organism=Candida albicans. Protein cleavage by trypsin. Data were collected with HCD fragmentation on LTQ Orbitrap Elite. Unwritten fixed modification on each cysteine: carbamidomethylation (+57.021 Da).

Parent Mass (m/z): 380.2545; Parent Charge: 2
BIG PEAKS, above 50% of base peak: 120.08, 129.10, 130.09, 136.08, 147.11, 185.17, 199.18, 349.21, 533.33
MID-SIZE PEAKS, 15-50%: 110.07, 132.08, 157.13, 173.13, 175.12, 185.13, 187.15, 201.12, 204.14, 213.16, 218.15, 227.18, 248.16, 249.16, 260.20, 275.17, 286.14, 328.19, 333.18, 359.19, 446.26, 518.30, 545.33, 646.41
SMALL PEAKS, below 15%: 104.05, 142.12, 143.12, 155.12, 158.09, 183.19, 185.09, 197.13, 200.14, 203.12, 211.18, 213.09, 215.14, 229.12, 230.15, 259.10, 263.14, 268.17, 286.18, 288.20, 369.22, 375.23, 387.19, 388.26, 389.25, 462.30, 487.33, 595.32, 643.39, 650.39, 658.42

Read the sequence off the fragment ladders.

A precursor at m/z 380.2545 with charge 2+ means a neutral mass of 758.494 Da.

y fragments, read from the C-terminus, starting with one water and one proton (19.018):
y1 147.11: +128.09 = K
y2 248.16: +101.05 = T
y3 349.21: +101.05 = T
y4 462.30: +113.09 = L/I
y5 533.33: +71.03 = A
Delta mass, final y ion to intact peptide (MH+): 226.17 = a gap consistent with L/I + L/I

So far the sequence reads <gap 226.17>ALTTK, with masses in place of the unread parts. Each L may be isoleucine.

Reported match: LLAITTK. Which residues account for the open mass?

- LL: calculated 226.168, observed 226.17
The whole peptide comes to 758.490 Da, against 758.494 measured.

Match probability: 99%
Ion assignments:
mz,ion
129.10,y1-H2O
130.09,y1-NH3
147.11,y1
199.18,a2
227.18,b2
230.15,y2-H2O
248.16,y2
268.17,int(AIT-H2O)
286.18,int(AIT)
349.21,y3
462.30,y4
533.33,y5